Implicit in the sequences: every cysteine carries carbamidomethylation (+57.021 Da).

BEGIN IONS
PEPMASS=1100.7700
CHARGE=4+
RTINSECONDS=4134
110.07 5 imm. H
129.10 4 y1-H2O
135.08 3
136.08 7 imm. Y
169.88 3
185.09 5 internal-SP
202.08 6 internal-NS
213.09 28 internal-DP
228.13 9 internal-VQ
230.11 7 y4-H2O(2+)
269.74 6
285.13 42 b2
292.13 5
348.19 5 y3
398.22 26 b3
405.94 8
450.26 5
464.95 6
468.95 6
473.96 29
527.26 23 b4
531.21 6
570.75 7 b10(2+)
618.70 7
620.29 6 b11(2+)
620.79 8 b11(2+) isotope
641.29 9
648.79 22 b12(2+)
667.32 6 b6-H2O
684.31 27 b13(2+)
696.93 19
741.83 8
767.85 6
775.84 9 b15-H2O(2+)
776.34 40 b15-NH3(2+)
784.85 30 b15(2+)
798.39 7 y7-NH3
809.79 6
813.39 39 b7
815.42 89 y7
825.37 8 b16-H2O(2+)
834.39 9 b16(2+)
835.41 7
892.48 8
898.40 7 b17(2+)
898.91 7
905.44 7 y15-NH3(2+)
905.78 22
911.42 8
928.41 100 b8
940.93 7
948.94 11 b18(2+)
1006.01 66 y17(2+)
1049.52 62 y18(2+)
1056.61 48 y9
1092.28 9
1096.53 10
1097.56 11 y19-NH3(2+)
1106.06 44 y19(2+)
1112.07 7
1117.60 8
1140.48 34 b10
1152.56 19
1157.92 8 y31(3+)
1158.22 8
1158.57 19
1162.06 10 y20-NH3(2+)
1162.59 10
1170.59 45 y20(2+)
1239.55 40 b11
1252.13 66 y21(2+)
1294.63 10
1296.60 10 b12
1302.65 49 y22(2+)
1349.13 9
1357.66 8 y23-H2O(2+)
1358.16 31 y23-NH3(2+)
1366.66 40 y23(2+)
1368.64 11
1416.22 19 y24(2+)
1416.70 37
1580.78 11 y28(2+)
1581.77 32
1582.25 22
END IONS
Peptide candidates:
* FHIESAQDPDVGANSVQTYELSPSEHFELDLKPLQENSK selected as M+1	0.50
* FHIESAQDPDVGANSVQ[Deamidated]TYELSPSEHFELDLKPLQENSK	0.30
* FHIESAQDPDVGAN[Deamidated]SVQTYELSPSEHFELDLKPLQENSK	0.10
Protein match: Protocadherin alpha-C2 (PCDHAC2, Q9Y5I4)
Residues: 167-205
Taxon: Homo sapiens

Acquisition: Sample species: Homo sapiens. The digest was prepared with trypsin. Fragmentation by HCD.